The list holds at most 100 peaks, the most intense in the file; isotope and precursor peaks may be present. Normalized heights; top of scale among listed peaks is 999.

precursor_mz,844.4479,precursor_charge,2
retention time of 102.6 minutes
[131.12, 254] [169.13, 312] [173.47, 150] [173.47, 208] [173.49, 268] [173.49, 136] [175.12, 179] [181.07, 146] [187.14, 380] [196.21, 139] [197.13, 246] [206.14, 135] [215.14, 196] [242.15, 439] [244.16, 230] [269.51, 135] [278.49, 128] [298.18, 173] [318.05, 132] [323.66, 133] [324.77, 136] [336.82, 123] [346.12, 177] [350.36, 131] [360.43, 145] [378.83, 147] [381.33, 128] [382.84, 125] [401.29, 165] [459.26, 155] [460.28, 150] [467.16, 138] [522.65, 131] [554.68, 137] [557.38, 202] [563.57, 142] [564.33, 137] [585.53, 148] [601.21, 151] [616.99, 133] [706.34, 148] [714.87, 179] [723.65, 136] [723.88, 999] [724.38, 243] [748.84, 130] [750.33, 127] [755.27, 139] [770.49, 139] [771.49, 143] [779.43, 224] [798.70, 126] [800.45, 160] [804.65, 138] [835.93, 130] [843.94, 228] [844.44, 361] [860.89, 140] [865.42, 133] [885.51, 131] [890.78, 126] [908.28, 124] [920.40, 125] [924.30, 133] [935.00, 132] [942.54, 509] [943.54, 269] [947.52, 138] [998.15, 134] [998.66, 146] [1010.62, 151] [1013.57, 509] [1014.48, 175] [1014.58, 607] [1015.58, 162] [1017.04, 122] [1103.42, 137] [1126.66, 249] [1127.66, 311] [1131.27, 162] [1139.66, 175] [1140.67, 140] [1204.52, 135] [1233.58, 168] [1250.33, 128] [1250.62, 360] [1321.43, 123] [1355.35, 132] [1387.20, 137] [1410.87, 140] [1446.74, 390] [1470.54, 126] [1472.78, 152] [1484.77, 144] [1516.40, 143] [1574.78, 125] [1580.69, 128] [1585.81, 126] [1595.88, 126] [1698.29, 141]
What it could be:
* LQPVTSDFLDITNPK [99%]
Modified residues: none
Matched intensity: 18%
Bond coverage: 6 of 14
Observed mass: 1686.881 Da
Peak labels: 723.88 (y13^2), 242.15 (b2), 1446.74 (y13), 1250.62 (y11), 724.38 (y13^2 13C), 244.16 (y2), 714.87 (y13-18^2), 800.45 (y7), 459.26 (y4), 947.52 (y8), 835.93 (parent-17^2)

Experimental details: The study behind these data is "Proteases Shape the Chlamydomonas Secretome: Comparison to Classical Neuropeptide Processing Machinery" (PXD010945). Source organism: Chlamydomonas reinhardtii. The sample: material: soluble secretome of mating gametes; extract: SDS-PAGE gel slice, tryptic digest. Digestion enzyme: trypsin. Run on Orbitrap Fusion.